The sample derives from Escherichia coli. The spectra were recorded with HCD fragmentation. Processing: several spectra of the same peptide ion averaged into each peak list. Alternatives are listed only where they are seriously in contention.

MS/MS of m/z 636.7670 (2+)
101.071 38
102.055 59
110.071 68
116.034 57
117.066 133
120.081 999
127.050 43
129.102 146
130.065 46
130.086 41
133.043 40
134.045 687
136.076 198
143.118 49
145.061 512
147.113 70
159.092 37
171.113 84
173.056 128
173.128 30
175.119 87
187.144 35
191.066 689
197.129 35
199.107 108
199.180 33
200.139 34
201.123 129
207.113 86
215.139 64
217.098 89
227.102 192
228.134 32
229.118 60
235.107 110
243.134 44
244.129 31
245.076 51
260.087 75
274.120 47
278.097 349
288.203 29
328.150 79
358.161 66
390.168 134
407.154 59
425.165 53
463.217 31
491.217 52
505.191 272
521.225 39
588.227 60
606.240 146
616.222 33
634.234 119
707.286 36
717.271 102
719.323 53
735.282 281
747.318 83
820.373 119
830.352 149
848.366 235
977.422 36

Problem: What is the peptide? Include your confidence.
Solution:
1. TPEYDELFSGD 99%

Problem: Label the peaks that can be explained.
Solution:
- 134.05: y1
- 191.07: y2
- 278.10: y3
- 425.17: y4
- 199.11: b2
- 328.15: b3
- 491.22: b4
- 606.24: b5
- 735.28: b6
- 848.37: b7
- 116.03: y1-H2O
- 173.06: y2-H2O
- 260.09: y3-H2O
- 407.15: y4-H2O
- 588.23: b5-H2O
- 717.27: b6-H2O
- 830.35: b7-H2O
- 977.42: b8-H2O
- 171.11: a2
- 463.22: a4
- 707.29: a6
- 820.37: a7
- 117.07: internal-SG-CO
- 127.05: internal-SG-H2O
- 145.06: internal-SG
- 207.11: internal-FS-CO
- 215.14: internal-EL-CO
- 217.10: internal-FS-H2O
- 227.10: internal-PE
- 235.11: internal-FS
- 243.13: internal-EL
- 245.08: internal-DE
- 358.16: internal-DEL
- 390.17: internal-PEY
- 505.19: internal-PEYD
- 521.23: internal-YDEL
- 634.23: internal-PEYDE
- 747.32: internal-PEYDEL
- 102.06: imm. E
- 120.08: imm. F
- 136.08: imm. Y